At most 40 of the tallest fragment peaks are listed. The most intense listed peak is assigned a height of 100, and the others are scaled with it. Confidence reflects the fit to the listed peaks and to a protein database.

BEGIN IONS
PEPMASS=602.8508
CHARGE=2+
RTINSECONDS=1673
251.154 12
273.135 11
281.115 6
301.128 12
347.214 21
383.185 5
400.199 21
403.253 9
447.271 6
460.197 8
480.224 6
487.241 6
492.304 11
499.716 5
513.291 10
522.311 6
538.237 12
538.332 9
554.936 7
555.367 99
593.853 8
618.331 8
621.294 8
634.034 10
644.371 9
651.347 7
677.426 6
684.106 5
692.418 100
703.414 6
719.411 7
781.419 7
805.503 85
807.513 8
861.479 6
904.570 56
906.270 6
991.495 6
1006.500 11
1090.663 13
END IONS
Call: [Carbamidomethyl]-GWVIHPLGLR 0.80
Fragment annotation:
692.418 y_6
555.367 y_5
805.503 y_7
904.570 y_8
400.199 b_3
1090.663 y_9
301.128 b_2
273.135 a_2
513.291 b_4
538.332 y_5-NH3
403.253 y_7++
593.853 precursor-H2O++
447.271 int(VIHP)

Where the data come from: Derived from Homo sapiens. Digested with trypsin. Instrument | maXis.